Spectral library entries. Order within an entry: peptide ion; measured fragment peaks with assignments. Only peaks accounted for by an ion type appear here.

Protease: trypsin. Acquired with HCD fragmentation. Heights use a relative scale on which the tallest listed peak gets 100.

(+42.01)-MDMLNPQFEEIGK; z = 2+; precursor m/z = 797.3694
	m/z 174.059: 22 = b1+
	m/z 204.135: 26 = y2+
	m/z 289.086: 54 = b2+
	m/z 420.127: 40 = b3+
	m/z 446.262: 7 = y4+
	m/z 474.239: 7 = y8++
	m/z 533.213: 10 = b4+
	m/z 575.300: 12 = y5+
	m/z 722.373: 19 = y6+
	m/z 833.411: 6 = y7-NH3+
	m/z 929.485: 6 = y8-H2O+
	m/z 947.495: 100 = y8+
	m/z 1061.529: 19 = y9+
	m/z 1174.600: 6 = y10+
	m/z 1175.610: 7 = y10+ M+1
	m/z 1305.663: 10 = y11+
Match probability: 99%